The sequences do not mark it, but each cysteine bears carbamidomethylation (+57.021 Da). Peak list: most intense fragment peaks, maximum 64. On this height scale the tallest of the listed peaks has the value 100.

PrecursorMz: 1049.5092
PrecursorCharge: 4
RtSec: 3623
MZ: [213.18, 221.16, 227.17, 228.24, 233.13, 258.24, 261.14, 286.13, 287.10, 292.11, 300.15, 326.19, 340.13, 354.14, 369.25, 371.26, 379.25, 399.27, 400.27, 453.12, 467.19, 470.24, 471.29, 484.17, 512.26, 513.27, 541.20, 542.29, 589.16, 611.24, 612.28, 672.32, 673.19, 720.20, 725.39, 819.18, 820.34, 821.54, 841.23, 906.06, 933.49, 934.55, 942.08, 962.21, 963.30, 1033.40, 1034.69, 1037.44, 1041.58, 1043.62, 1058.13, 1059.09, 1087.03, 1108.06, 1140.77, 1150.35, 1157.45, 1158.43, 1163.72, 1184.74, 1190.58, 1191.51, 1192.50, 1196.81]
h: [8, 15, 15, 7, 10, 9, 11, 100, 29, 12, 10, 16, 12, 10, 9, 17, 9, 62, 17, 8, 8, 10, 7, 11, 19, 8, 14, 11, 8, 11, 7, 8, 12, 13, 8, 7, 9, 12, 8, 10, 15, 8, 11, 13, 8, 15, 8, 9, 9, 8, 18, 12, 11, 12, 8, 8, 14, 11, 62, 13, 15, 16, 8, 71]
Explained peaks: b3 286.13, b4 399.27, b5 512.26, b4 isotope 400.27, a4 371.26, y8 933.49, y5 541.20, b22-H2O++ or b11 1184.74, y4 470.24, a3 258.24, a10 1041.58, y3 369.25, y8++ 467.19, b5 isotope 513.27, y8 isotope 934.55, y15++ 841.23, y6 672.32
First choice: GEVIIVVDDEDRENEGDFVALAEHATPEVINFMATHGR [90%]
Modifications: none
Calculated mass: 4193.9964 Da
Precursor error: +2.7 ppm
Share of listed intensity explained: 34%
Protein match: Riboflavin biosynthesis protein RibBA (ribBA, P17620)
Species: Bacillus subtilis
Neutral mass: 4194.008 Da

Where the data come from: Sample from Bacillus subtilis subsp. subtilis NCIB 3610 = ATCC 6051 = DSM 10. Sample conditions: strain: NCIB 3610; material: pellicle biofilm cells; time: 32 h. The digest was prepared with trypsin. Fragmentation method: HCD. MS2 resolution: low (0.5 m/z tolerance).